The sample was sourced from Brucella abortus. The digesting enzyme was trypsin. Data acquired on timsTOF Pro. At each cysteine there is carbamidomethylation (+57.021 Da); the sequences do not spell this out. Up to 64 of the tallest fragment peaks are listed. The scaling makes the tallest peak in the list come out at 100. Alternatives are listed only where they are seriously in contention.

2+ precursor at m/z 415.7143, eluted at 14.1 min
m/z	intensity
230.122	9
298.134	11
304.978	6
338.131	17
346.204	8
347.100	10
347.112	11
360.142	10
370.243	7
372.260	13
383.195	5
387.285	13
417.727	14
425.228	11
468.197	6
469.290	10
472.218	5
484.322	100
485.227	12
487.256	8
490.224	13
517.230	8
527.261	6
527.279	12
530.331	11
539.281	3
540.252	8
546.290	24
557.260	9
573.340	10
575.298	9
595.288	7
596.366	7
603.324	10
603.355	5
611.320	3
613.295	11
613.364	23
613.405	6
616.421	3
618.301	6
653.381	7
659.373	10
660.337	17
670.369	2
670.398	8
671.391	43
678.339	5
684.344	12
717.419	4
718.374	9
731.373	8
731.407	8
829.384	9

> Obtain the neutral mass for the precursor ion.
Multiplying (m/z − 1.00728) by 2 gives a neutral mass of 829.414 Da.

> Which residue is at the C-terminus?
Residue: arginine (R).

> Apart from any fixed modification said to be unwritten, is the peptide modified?
Nope.

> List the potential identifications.
CGEPVIR, 0.90

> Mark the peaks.
347.100,b3
370.243,y3-NH3
383.195,int GEPV
484.322,y4
613.364,y5
670.398,y6

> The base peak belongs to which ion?
The annotation at m/z 484.322 is y4, which stands for the last 4 residues (PVIR), charge 1+.

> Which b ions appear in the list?
b3.